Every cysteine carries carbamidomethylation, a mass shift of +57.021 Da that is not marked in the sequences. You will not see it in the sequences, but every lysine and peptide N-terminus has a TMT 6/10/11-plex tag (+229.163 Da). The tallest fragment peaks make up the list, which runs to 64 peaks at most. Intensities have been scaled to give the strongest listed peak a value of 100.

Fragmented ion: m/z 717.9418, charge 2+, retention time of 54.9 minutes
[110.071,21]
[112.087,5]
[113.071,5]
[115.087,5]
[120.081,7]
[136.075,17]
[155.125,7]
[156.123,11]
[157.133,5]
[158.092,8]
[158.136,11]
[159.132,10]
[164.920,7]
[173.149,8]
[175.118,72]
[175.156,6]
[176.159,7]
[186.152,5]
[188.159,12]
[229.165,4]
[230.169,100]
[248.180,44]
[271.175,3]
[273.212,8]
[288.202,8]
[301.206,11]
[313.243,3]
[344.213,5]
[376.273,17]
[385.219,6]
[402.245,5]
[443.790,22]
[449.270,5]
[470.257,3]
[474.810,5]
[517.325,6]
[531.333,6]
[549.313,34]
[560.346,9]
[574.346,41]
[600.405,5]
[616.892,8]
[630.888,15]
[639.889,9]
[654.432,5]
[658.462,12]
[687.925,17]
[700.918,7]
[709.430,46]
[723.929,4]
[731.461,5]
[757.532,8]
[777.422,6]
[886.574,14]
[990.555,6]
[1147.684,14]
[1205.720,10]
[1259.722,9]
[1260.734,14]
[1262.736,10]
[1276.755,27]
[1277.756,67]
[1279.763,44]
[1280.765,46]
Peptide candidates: {"AKVEFNIR": "secure"}
Mods: only the fixed ones; Molecular formula: C60[13C]8H113N15[15N]2O16; Monoisotopic mass: 1433.8760 Da; Matched intensity: 46%; Protein match: SERPINE1 mRNA-binding protein 1 (Serbp1, Q9CY58); Location: 301-308
Identified fragments:
230.169  tag ion
175.118  y1
709.430  p-NH3^2
574.346  b6^2
549.313  y4
443.790  b4^2
630.888  b7^2
886.574  b4
1147.684  b6
658.462  b2
301.206  b1
288.202  y2
273.212  a1
158.092  y1-NH3
757.532  b3
120.081  immonium F
385.219  y3-NH3
517.325  b5^2
777.422  y6
112.087  immonium R-NH3
402.245  y3
271.175  y2-NH3

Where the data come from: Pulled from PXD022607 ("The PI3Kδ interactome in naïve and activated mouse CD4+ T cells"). Source organism: Mus musculus. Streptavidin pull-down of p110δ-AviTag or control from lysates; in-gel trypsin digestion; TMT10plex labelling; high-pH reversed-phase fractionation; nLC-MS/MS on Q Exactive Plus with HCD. Protein cleavage by trypsin. Instrument: Q Exactive Plus; fragmentation: HCD.